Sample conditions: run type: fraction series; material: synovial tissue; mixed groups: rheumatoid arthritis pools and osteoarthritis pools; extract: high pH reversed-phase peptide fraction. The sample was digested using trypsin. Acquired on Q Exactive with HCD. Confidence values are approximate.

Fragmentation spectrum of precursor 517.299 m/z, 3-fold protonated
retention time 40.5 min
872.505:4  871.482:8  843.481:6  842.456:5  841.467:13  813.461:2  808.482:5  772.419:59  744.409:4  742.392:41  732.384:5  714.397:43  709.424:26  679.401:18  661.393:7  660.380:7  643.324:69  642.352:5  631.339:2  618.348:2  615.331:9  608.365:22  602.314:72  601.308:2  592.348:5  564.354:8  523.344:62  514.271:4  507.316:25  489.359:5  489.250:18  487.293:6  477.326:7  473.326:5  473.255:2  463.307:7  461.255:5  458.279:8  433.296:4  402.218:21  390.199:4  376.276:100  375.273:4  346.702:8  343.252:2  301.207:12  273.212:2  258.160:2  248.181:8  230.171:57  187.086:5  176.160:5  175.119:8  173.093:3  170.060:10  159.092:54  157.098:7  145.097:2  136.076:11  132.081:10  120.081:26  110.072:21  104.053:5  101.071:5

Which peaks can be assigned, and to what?
y1 +K(tmt)	376.276
y2 +F	523.344
y3 +W	709.424
b2 +(tmt)-GD	402.218
b3 +S	489.250
b5 +PG	643.324
b6 +V	742.392
b7 +V	841.467
y3-NH3 2+	346.702
a3	461.255
a5	615.331
a6	714.397
a7	813.461
internal GV	157.098
imm. F	120.081
imm. W	159.092
whole tag	230.171

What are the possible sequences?
#1 (tmt)-GDSPGVVWFK(tmt) (confidence 0.99)